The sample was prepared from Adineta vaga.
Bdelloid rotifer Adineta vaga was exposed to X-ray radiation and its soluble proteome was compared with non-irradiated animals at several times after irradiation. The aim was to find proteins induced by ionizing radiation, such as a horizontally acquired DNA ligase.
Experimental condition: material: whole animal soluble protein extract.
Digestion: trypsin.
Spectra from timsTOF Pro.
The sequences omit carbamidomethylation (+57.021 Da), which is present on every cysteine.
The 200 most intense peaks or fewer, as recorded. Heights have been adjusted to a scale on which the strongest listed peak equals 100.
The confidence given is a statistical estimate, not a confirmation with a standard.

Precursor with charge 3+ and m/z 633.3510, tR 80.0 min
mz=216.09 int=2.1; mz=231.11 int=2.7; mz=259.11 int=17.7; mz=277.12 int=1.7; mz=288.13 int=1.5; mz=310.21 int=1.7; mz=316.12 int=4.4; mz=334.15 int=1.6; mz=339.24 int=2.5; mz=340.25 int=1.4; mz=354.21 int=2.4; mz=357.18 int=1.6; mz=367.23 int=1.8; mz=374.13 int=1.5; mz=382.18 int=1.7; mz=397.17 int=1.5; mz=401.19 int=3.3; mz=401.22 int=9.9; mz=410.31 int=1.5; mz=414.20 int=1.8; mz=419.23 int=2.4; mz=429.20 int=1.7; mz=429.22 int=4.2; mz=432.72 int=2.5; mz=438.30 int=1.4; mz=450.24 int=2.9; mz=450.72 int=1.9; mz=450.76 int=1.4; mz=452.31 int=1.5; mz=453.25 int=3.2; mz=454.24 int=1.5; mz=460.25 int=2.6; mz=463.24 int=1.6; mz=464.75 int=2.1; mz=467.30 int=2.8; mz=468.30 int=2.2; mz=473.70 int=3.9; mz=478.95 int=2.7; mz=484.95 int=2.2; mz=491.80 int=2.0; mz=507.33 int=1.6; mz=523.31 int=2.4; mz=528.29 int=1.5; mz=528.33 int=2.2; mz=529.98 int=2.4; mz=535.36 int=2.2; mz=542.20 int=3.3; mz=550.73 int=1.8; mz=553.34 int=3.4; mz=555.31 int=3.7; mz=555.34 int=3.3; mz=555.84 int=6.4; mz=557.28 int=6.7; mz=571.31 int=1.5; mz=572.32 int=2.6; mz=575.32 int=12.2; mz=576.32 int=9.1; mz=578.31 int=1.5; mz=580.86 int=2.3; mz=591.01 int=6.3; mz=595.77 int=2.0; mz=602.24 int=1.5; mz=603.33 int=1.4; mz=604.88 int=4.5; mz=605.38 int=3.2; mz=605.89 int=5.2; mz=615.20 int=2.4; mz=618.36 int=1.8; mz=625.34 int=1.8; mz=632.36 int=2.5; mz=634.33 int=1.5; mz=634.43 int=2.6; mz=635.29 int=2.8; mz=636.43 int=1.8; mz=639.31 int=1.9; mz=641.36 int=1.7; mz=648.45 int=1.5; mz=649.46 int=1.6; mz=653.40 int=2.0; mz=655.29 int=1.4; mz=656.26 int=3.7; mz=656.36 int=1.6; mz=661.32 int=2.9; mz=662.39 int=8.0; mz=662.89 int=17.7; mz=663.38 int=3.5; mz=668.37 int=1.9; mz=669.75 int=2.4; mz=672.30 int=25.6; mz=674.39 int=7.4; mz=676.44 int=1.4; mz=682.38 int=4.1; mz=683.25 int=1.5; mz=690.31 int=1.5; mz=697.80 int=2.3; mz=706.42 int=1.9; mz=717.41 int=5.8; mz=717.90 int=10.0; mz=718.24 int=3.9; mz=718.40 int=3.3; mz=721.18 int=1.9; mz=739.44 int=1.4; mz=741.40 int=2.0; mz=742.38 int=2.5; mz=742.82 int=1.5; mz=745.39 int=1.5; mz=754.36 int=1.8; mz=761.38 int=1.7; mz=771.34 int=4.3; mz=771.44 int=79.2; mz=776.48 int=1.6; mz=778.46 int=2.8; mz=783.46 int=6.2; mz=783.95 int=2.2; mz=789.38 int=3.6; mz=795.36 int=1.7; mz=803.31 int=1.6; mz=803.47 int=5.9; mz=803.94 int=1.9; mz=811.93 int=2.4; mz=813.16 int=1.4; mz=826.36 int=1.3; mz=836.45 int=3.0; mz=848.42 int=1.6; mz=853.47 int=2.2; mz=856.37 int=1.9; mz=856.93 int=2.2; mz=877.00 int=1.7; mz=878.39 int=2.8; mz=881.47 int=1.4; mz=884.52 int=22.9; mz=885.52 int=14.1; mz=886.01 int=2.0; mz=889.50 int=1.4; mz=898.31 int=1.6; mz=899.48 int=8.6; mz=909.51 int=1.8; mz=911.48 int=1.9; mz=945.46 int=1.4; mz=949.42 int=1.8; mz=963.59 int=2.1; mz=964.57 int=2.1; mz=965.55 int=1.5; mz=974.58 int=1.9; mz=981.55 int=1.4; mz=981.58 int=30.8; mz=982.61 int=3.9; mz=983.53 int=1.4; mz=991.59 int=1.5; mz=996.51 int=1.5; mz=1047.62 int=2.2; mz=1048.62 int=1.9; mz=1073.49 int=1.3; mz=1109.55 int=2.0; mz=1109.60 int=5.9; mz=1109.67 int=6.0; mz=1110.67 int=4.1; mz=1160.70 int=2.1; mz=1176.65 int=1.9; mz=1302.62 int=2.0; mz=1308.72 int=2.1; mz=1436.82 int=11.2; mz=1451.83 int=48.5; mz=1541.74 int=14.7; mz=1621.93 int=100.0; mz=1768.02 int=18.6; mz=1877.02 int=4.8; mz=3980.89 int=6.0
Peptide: EFGLQDVKPLPVIWEK
Chance of being right: 0.99
PTMs: none | Elemental formula: C91H140N20O24 | Monoisotopic mass: 1897.0349 Da | Error: -2.0 ppm | Intensity explained: 56% | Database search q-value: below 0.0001 | Neutral mass: 1897.031 Da
Annotated peaks: 259.11: b2-18 | 277.12: b2 | 357.18: internal-LQD | 429.22: b4-18 | 450.24: b8-18(2+) | 450.72: b8-17(2+) | 555.31: b10-18(2+) | 555.34: y9(2+) | 557.28: b5-18 | 575.32: y4 | 576.32: y4 isotope | 604.88: y10(2+) | 605.38: y10(2+) isotope | 625.34: internal-PVIWE | 662.39: y11(2+) | 672.30: b6-18 | 674.39: y5 | 690.31: b6 | 717.41: y12-18(2+) | 717.90: y12-17(2+) | 718.40: y12-17(2+) isotope | 761.38: a7 | 771.44: y6 | 789.38: b7 | 884.52: y7 | 885.52: y7 isotope | 981.58: y8 | 996.51: b9-18 | 1109.60: b10-18 | 1109.67: y9 | 1110.67: y9 isotope | 1436.82: b13 | 1451.83: y12 | 1621.93: y14